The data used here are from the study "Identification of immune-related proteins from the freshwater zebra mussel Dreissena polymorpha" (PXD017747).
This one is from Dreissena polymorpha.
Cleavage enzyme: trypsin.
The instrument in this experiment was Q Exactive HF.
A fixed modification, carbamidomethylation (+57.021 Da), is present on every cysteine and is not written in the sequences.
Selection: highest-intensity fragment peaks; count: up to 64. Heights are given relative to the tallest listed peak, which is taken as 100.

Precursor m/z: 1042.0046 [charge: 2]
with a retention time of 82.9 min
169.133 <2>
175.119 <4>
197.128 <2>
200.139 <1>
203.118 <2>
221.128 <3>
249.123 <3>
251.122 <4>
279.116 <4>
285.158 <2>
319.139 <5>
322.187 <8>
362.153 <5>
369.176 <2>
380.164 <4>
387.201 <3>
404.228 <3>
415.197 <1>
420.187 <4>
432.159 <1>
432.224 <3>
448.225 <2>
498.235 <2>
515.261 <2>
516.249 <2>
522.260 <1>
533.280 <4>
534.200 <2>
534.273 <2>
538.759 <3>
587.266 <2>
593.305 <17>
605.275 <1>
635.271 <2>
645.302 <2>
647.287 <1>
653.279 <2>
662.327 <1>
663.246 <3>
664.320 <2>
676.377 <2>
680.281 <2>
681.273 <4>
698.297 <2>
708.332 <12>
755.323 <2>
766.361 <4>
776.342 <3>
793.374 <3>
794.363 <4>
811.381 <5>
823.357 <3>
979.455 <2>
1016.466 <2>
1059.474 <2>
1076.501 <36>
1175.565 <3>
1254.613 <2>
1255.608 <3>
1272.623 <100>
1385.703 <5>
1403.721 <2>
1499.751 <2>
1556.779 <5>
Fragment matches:
1272.623: y(12)
1076.501: y(10)
593.305: y(5)
708.332: y(6)
322.187: y(2)
362.153: b(3)-H2O
1556.779: y(15)
319.139: int. FGN
811.381: b(7)
1385.703: y(13)
279.116: b(2)
420.187: int. TFGN
175.119: y(1)
681.273: b(6)-NH3
380.164: b(3)
251.122: a(2)
249.123: int. TF
221.128: int. TF-CO
432.224: int. FGNI
1175.565: y(11)
1255.608: y(12)-H2O M+1
793.374: b(7)-H2O
823.357: y(7)
538.759: y(10)^2
285.158: int. GNI
680.281: b(6)-H2O
698.297: b(6)
1499.751: y(14)
1059.474: y(10)-NH3
979.455: y(9)
1254.613: y(12)-H2O
369.176: int. PGVD
169.133: int. PV-CO
197.128: int. PV
Candidate: FMTFGNIPVPGVDDAAEFR - confident, 99%
Mods: none | Chemical formula: C95H139N23O28S | Monoisotopic mass: 2081.9881 Da | Precursor mass error: +3.2 ppm | Explained intensity: 81% | Protein match: Myosin motor domain-containing protein (DPMN_026642, A0A9D4RDQ0) | Species: Dreissena polymorpha | Neutral mass: 2081.995 Da | Order not fixed by the main ion series: F1-M2, G11-V12, A15-E17